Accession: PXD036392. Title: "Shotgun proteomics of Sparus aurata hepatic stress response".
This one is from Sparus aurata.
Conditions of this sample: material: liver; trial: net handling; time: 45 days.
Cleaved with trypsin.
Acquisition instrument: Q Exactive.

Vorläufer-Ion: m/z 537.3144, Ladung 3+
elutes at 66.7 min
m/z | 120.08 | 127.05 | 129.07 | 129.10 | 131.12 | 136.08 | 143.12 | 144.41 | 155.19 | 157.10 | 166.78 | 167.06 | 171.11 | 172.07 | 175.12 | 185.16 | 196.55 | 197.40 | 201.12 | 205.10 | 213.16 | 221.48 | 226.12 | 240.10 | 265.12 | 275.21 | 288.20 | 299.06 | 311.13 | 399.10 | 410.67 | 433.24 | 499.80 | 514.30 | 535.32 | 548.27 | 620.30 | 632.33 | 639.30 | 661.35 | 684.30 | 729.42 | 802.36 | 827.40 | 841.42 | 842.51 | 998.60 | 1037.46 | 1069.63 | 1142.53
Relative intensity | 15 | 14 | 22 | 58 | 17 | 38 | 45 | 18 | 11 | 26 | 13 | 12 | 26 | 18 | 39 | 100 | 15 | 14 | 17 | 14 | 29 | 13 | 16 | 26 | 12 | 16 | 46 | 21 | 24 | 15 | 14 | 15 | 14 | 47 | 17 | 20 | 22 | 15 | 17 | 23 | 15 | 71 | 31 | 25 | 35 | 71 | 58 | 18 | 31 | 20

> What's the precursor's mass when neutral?
1608.921 Da, from (m/z − 1.00728) × 3.

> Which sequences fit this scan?
VLEQAAGVLSKPELR
Assignment confidence: near certain
Other contenders: none found

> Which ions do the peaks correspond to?
y_1+ at 175.12, y_2+ at 288.20, y_4+ at 514.30, y_6+ at 729.42, y_7+ at 842.51, y_9+ at 998.60, y_9++ at 499.80, y_10+ at 1069.63, y_10++ at 535.32, b_2+ at 213.16, a_2+ at 185.16

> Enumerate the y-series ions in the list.
y1, y2, y4, y6, y7, y9 and y10.

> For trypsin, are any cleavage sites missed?
No missed sites.